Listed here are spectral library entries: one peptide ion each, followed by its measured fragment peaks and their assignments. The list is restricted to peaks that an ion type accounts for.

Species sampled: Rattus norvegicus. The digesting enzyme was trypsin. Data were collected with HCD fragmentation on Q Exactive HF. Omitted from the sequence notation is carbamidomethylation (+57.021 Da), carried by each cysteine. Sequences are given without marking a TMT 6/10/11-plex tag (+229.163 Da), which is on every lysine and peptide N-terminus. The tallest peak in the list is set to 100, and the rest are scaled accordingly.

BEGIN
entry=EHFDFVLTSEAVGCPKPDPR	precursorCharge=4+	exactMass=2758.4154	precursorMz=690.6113
  m/z (Th)   Relative      label
--------------------------------
    120.08         17     imm. F
    175.12          8         y1
    230.17          7    tag ion
    255.15          3      y2-17
    272.17        100         y2
    359.21          3         b1
    379.69         43       b4^2
    453.22         34       b5^2
    496.27          8         b2
    502.76         13       b6^2
    600.82          3    b8-18^2
    663.37          4      y10^2
    667.40         10   int PKPD
    758.37         12         b4
    771.41          5      y12^2
    821.93          7      y13^2
    878.47          6      y14^2
    905.44         10         b5
    976.50          4         a6
   1004.51          9         b6
END
Conf.: secure

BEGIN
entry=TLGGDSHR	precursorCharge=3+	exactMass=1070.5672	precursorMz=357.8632
  m/z (Th)   Relative      label
--------------------------------
    110.07        100     imm. H
    112.09         12  imm. R-17
    156.59          8       y2^2
    158.09         12      y1-17
    175.12         52         y1
    200.11         12       y3^2
    230.17         41    tag ion
    312.18         13         y2
    331.22         30         b1
    399.21         20         y3
    444.30         11         b2
    473.33         18         a3
    501.32          9         b3
    514.24          9         y4
    558.34          9         b4
    628.28         11         y6
    673.37          9         b5
END
Conf.: secure